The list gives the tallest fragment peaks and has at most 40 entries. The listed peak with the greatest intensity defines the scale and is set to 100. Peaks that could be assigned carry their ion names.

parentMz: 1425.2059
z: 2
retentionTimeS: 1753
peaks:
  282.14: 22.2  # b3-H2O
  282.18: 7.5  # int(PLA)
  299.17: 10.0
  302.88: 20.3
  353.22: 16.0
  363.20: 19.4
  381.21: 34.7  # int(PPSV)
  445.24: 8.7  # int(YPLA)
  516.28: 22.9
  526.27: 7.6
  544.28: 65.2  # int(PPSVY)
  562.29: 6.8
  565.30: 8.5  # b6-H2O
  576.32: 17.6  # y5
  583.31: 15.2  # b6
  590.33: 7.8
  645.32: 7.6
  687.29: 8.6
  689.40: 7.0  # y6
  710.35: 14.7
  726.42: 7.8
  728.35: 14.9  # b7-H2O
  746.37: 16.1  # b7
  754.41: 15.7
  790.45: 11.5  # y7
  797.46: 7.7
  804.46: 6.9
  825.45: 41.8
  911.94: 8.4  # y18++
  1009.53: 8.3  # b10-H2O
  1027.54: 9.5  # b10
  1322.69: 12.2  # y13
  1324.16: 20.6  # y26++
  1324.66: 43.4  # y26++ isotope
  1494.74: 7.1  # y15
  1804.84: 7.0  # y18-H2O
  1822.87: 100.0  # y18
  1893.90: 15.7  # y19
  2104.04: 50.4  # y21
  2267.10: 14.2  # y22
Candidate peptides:
1. TTPPSVYPLAPGC[+71.0371]GDTTGSSVTLGC[+57.0215]LVK	weak, 40%
Neutral mass: 2848.397 Da

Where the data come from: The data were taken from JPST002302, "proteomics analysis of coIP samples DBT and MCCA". In terms of species, the sample is from Mus musculus. Experimental condition: genotype: wild type; treatment: IgG control pull-down. The digesting enzyme was trypsin. The instrument was Q Exactive, and the fragmentation method was HCD.